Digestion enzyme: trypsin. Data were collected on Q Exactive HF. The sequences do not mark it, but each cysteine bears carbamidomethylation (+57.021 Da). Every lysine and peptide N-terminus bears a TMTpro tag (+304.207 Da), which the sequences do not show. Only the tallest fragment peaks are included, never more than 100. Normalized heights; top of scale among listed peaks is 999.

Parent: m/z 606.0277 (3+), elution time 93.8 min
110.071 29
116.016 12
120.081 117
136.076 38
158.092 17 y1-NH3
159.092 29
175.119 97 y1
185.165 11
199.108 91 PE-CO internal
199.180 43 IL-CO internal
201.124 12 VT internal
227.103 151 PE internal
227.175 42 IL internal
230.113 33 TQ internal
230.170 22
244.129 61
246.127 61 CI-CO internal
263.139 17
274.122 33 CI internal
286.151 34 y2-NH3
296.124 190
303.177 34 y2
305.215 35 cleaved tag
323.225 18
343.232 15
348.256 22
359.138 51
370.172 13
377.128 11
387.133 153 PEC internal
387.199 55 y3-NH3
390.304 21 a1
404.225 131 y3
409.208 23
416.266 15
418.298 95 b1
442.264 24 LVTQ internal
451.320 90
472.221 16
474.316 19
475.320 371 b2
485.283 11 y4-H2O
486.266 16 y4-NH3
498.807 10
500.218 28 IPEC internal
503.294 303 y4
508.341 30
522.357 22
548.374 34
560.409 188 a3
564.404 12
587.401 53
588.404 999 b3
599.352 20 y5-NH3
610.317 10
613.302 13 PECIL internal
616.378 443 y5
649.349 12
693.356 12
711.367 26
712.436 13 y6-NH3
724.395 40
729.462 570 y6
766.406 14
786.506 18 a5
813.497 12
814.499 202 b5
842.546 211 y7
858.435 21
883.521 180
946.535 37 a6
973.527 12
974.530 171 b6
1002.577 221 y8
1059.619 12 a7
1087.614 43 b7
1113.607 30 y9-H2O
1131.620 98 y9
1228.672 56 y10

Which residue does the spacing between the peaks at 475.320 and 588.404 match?
The step is 113.084; leucine or isoleucine (L/I) has residue mass 113.084 and matches it.

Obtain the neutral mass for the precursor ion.
It comes to 1815.061 Da, via (m/z − 1.00728) × 3.

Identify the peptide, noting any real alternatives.
LGIPECILLVTQR
Estimated confidence: 99%

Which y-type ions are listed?
y1, y2, y3, y4, y5, y6, y7, y8, y9 and y10.

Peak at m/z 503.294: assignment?
For m/z 503.294, the assignment is y4: the last 4 residues (VTQR), charge 1+.

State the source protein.
A-kinase anchor protein 13 (Akap13, F1M3G7), residues 2099 to 2111.